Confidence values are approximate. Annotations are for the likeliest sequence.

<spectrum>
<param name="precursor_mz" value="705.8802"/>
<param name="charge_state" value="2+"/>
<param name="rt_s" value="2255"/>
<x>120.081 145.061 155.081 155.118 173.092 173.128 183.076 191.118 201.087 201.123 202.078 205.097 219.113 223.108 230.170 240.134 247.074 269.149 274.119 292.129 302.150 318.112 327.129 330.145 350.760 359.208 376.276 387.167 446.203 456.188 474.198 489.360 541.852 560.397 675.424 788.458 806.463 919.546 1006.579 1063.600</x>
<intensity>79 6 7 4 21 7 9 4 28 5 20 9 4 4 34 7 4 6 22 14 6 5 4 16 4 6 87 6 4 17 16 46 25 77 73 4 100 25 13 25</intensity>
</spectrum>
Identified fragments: y1 +K(+229.16) 376.276, y2 +I 489.360, y3 +A 560.397, y4 +D 675.424, y5 +M 806.463, y6 +I 919.546, y7 +S 1006.579, y8 +G 1063.600, b2 +EA 201.087, y5-H2O 788.458, b2-H2O 183.076, b3-H2O 330.145, b4-H2O 387.167, b5-H2O 474.198, a2 173.092, internal GS 145.061, internal SI-CO 173.128, internal AF-CO 191.118, internal SI 201.123, internal FG 205.097, internal AF 219.113, internal MD 247.074, internal FGS-H2O 274.119, internal FGS 292.129, internal MDA 318.112, imm(F) 120.081, intact tag 230.170
Peptide call: EAFGSIMDAIK(+229.16) (99%)
Elemental formula: C60[13C]4H104N13[15N]O19S
Calculated monoisotopic mass: 1409.7427 Da
Precursor error: +2.2 ppm
Bond coverage: 9 of 10
Observed mass: 1409.746 Da
Residues the ladder does not order: E1-A2

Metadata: The sample under study is from Chryseobacterium sp. P567. Conditions of this sample: strain: WX1; material: cells; time: 24 h; medium: doxycycline degradation medium. The proteins were cleaved with trypsin. The measurements used Orbitrap Exploris 480 as the mass spectrometer and HCD for fragmentation.